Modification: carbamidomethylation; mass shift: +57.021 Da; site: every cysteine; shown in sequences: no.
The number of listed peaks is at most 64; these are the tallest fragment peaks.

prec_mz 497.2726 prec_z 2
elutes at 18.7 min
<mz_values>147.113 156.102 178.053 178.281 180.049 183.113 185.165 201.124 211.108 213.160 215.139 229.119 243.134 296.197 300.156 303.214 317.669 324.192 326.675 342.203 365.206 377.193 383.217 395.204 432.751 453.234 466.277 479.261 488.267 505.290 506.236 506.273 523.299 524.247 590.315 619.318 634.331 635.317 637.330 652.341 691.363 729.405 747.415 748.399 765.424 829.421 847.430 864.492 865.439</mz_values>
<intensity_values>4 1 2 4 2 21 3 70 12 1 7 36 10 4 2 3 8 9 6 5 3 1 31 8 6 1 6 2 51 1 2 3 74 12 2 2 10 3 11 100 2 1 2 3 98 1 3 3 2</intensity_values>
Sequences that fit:
1. EVIEGYRK (99%)
Modifications: none; Molecular formula: C44H72N12O14; Monoisotopic mass: 992.5291 Da; Precursor mass error: +1.6 ppm; Matched intensity: 88%; Bond coverage: 7 of 7; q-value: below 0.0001; Taxon: Homo sapiens
What each peak is:
ion	m/z
y1	147.113
y2	303.214
y3	466.277
y4	523.299
y5	652.341
y5++	326.675
y6	765.424
y6++	383.217
y7	864.492
y7++	432.751
b2	229.119
b3	342.203
b7	847.430
y4-H2O	505.290
y4-NH3	506.273
y5-H2O	634.331
y5-NH3	635.317
y5-H2O++	317.669
y6-H2O	747.415
y6-NH3	748.399
b2-H2O	211.108
b3-H2O	324.192
b4-H2O	453.234
b7-H2O	829.421
a2	201.124
parent-H2O++	488.267
internal VI-CO	185.165
internal VI	213.160
internal IE-CO	215.139
internal IE	243.134
internal IEG	300.156
internal GYR	377.193
internal EGYR	506.236

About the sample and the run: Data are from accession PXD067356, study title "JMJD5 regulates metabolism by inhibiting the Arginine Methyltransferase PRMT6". Organisms in this study: Homo sapiens and Mus musculus. Conditions of this sample: genotype: JMJD5 wild type. Peptides were produced with trypsin as the protease. MS2 spectra: HCD, acquired on Orbitrap Fusion Lumos.